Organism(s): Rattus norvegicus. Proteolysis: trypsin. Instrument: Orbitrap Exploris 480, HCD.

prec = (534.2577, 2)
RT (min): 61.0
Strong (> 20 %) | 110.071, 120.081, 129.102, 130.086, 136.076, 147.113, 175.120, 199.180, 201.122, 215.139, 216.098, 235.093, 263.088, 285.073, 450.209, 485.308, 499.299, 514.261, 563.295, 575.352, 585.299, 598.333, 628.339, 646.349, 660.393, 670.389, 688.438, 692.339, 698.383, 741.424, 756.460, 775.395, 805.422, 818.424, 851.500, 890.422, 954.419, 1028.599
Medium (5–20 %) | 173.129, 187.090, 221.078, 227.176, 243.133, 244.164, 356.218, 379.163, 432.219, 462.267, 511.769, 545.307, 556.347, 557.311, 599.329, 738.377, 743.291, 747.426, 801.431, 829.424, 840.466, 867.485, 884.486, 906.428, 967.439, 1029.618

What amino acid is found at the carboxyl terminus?
Arginine, symbol R.

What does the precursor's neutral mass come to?
1066.501 Da, the result of (m/z minus 1.00728) times 2.

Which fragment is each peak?
y1 at 175.120 | a2 at 235.093 | b2 at 263.088 | internal LEI at 356.218 | y3 at 450.209 | y4-CH4SO at 499.299 | y4 at 563.295 | y5-CH4SO at 628.339 | y5 at 692.339 | y6-CH4SO at 741.424 | y6 at 805.422 | y7-CH4SO at 890.422 | y7 at 954.419

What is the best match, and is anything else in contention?
IC(mmts)LEIM(ox)QR - 99%
Probably mixed in: SQYILSISR (2+, m/z 533.80): b2 at 216.098 | b3 at 379.163 | y4 at 462.267 | y5 at 575.352 | y6 at 688.438 | y7 at 851.500